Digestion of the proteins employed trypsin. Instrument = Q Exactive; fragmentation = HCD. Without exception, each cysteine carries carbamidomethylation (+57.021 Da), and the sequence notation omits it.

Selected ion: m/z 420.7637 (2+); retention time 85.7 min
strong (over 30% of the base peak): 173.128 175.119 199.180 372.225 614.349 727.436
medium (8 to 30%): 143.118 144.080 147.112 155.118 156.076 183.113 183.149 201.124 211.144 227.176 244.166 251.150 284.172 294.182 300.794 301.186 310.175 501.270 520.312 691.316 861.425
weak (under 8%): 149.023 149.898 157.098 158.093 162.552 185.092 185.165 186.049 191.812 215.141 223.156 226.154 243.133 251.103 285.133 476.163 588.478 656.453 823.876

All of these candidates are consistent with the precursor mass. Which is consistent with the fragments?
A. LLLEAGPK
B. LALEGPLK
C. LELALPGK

A, namely LLLEAGPK.

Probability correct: 99%
Peaks accounted for: 614.35 y6; 199.18 a2; 372.23 y4; 727.44 y7; 227.18 b2; 244.17 y2; 501.27 y5; 147.11 y1; 301.19 y3; 226.15 y2-H2O; 243.13 internal LE; 215.14 internal LE-CO